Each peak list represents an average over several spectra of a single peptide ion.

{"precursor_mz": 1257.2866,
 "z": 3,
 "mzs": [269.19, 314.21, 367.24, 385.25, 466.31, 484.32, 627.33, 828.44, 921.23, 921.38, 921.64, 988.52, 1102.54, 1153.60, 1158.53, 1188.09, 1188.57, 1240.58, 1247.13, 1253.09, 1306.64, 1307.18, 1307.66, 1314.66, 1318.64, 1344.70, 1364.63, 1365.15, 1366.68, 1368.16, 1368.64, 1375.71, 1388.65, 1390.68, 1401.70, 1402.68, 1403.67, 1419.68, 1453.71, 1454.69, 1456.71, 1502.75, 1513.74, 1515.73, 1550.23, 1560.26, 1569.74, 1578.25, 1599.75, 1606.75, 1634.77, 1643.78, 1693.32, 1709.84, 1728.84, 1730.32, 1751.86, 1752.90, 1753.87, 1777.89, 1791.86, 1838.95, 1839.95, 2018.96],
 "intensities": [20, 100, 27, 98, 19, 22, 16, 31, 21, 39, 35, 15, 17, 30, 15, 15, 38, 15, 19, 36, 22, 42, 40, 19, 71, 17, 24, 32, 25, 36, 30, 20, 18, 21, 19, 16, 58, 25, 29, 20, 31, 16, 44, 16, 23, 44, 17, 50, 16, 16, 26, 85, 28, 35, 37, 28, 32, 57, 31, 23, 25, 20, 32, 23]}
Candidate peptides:
- TLVAVMEN(deam)YQQADGRIEVPEVLRPYMN(deam)GLEYIG - 0.85
Chemical formula: C167H261N41O54S2 | Calculated monoisotopic mass: 3768.8379 Da | Species: Escherichia coli
Assigned peaks: b3 at 314.21, b4-H2O at 367.24, b4 at 385.25, b5-H2O at 466.31, b5 at 484.32, y20^2+ at 1153.60, b23^2+ at 1307.18, b23^2+ 13C at 1307.66, b26^2+ at 1502.75, y26^2+ at 1513.74, b27^2+ at 1560.26, y27-NH3^2+ at 1569.74, y27^2+ at 1578.25, y28-H2O^2+ at 1634.77, y28^2+ at 1643.78, y29^2+ at 1693.32, b30^2+ at 1709.84, y30^2+ at 1728.84, y15 at 1751.86, b18 at 2018.96

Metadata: The sample was obtained from Escherichia coli. Fragmentation type: HCD.